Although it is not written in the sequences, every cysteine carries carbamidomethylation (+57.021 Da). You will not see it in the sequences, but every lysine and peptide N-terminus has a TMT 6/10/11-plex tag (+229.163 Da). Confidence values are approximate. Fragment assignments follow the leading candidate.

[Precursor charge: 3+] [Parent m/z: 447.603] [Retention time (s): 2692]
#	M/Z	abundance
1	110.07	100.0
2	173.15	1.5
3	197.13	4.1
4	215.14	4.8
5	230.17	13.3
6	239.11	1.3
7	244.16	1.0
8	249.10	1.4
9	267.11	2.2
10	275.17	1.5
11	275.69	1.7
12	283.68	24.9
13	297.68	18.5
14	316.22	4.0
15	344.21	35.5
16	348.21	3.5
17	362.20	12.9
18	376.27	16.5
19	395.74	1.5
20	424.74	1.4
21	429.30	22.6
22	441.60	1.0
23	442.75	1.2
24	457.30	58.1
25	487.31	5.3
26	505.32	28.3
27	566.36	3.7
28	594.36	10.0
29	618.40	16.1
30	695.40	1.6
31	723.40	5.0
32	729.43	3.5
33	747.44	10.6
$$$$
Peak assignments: 376.27 y1+, 505.32 y2+, 618.40 y3+, 747.44 y4+, 442.75 y5++, 344.21 b1+, 457.30 b2+, 594.36 b3+, 297.68 b3++, 723.40 b4+, 362.20 b4++, 487.31 y2-H2O+, 244.16 y2-H2O++, 729.43 y4-H2O+, 316.22 a1+, 429.30 a2+, 566.36 a3+, 695.40 a4+, 441.60 parent-H2O+++, 239.11 HE-CO internal, 249.10 HE-H2O internal, 267.11 HE internal, 110.07 imm. H, 230.17 tag ion
Best match: NIHEIEK
Conf.: confident, 99%
Runners-up: none found
Calculated mass: 1339.7865 Da | Intensity explained: 89% | Cleavages seen: 6 of 6 | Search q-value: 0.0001 | Order taken from the database: none

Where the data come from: The sample under study is from Drosophila melanogaster. The sample: material: embryos; time: 18-24 h after egg laying; extract: anti-HA immunoprecipitation; mixed conditions: BRWD3-HA IP and Oregon-R control IP, 3 replicates each. Proteins were cut into peptides with trypsin. MS instrument: Orbitrap Fusion | fragmentation: HCD.